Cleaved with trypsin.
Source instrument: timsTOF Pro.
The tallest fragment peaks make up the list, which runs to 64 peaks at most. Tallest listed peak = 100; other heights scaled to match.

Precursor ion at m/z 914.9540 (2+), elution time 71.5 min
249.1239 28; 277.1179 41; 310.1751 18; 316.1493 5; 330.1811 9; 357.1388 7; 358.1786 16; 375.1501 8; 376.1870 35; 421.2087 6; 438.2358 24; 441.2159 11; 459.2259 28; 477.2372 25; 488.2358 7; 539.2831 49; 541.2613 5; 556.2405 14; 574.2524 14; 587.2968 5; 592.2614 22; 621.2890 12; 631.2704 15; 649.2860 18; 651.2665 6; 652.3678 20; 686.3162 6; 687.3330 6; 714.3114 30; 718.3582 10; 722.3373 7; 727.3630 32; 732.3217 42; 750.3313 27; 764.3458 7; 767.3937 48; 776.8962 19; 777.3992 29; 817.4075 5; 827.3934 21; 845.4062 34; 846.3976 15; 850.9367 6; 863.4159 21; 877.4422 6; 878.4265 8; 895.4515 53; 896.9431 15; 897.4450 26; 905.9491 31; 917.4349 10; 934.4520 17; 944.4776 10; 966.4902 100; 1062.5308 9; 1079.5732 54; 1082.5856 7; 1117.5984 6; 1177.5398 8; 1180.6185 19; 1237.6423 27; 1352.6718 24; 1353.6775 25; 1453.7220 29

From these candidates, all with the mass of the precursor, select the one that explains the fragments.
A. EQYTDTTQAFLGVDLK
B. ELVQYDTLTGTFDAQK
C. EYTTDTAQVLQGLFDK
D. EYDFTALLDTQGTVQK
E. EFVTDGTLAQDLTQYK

E, sequence EFVTDGTLAQDLTQYK. Compare the matched b and y ions: 0 for A, 0 for B, 0 for C, 0 for D and 23 for E.

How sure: 0.99
Identified fragments: 310.1751 -> y2, 438.2358 -> y3, 539.2831 -> y4, 652.3678 -> y5, 767.3937 -> y6, 895.4515 -> y7, 966.4902 -> y8, 1079.5732 -> y9, 1180.6185 -> y10, 1237.6423 -> y11, 1352.6718 -> y12, 1453.7220 -> y13, 727.3630 -> y13^2, 776.8962 -> y14^2, 277.1179 -> b2, 376.1870 -> b3, 477.2372 -> b4, 592.2614 -> b5, 649.2860 -> b6, 750.3313 -> b7, 863.4159 -> b8, 934.4520 -> b9, 1177.5398 -> b11, 421.2087 -> y3-17, 877.4422 -> y7-18, 878.4265 -> y7-17, 718.3582 -> y13-18^2, 358.1786 -> b3-18, 459.2259 -> b4-18, 574.2524 -> b5-18, 631.2704 -> b6-18, 732.3217 -> b7-18, 845.4062 -> b8-18, 249.1239 -> a2, 621.2890 -> a6, 722.3373 -> a7, 905.9491 -> precursor-18^2, 316.1493 -> int. VTD, 375.1501 -> int. TDGT, 777.3992 -> y14^2 iso1, 1353.6775 -> y12 iso1